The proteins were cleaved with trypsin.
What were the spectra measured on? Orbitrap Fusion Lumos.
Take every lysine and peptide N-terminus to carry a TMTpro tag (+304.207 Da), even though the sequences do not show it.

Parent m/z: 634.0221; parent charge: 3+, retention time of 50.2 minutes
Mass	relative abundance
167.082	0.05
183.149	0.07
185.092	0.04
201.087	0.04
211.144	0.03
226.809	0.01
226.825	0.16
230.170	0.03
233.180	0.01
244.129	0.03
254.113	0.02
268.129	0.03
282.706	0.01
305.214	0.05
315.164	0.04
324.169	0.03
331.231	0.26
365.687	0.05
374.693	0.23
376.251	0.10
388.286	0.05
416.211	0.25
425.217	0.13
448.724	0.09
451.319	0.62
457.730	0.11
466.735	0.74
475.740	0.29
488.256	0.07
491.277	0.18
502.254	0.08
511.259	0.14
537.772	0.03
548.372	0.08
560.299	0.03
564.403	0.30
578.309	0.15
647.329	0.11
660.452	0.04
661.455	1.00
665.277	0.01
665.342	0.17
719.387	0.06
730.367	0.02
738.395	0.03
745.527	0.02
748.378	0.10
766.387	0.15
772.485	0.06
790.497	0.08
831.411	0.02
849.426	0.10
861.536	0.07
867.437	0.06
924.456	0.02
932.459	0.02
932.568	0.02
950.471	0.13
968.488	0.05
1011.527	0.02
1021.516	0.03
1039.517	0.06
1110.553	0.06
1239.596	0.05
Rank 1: AN[+0.9840]SSTTTAAEPLK
Confidence in the match: 99%
Other possibilities: none
Modifications: deamidation on N2; Calculated mass: 1899.0446 Da; Intensity explained: 59%; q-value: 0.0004; Measured neutral mass: 1899.044 Da; Stretches of unproven order: none
Peak labels:
internal PL-CO: 183.149
internal AE: 201.087
internal PL: 211.144
internal TAA: 244.129
y2++: 282.706
cleaved tag: 305.214
y3++: 331.231
b1: 376.251
y1: 451.319
b2: 491.277
b3-H2O: 560.299
y2: 564.403
b3: 578.309
b4-H2O: 647.329
y3: 661.455
b4: 665.342
a5: 738.395
b5-H2O: 748.378
b5: 766.387
y4-H2O: 772.485
y4: 790.497
b6-H2O: 849.426
y5: 861.536
b6: 867.437
y6: 932.568
b7-H2O: 950.471
b7: 968.488
a8: 1011.527
b8-H2O: 1021.516
b8: 1039.517
b9: 1110.553
b10: 1239.596